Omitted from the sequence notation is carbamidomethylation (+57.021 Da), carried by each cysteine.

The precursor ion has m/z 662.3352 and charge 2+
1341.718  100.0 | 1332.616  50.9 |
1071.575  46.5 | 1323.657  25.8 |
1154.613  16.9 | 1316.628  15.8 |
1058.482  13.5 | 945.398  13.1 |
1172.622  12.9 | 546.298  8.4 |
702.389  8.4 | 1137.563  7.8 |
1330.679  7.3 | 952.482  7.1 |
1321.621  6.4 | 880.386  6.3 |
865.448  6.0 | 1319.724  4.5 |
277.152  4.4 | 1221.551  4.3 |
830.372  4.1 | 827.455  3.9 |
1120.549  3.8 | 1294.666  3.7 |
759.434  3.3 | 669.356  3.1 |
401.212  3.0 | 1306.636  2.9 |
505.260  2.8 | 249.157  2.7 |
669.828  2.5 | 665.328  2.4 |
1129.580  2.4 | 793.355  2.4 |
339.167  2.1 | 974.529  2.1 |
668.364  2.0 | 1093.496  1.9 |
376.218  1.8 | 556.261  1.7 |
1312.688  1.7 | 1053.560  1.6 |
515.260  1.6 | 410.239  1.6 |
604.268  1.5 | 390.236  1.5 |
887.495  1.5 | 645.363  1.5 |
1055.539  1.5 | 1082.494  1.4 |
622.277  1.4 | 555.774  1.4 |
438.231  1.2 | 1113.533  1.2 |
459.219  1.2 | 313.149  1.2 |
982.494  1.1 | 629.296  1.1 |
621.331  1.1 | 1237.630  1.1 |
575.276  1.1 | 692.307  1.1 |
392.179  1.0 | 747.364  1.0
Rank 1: SVGQSYGVGQSVR (strong)
Modified residues: none; Monoisotopic mass: 1322.6579 Da; Matched intensity: 16%; Cleavages seen: 6 of 12; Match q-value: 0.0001; Protein match: Activity-dependent neuroprotector homeobox protein (Adnp, Q9Z103); Position in protein: 336-348; Species: Mus musculus; Neutral mass: 1322.656 Da; Order taken from the database: S1-V2, G3-Q4, G9-R13
Fragment ions:
- y5, 546.298
- y6, 645.363
- y7, 702.389
- y8, 865.448
- y9, 952.482
- y11, 1137.563
- b5, 459.219
- b6, 622.277
- y11-NH3, 1120.549
- b6-H2O, 604.268
- precursor, 1323.657

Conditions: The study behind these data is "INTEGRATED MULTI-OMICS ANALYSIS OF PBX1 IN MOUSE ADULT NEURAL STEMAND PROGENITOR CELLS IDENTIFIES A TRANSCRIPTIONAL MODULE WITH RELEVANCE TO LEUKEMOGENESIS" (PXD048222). The sample analysed here came from Mus musculus. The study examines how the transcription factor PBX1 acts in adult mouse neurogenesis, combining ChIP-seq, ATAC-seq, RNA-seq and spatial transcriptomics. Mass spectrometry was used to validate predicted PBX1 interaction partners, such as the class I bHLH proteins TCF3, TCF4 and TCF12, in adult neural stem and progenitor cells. enzyme=trypsin. Data were collected on timsTOF Pro 2. Fragment peaks have been charge-reduced to 1+ wherever their charge could be determined.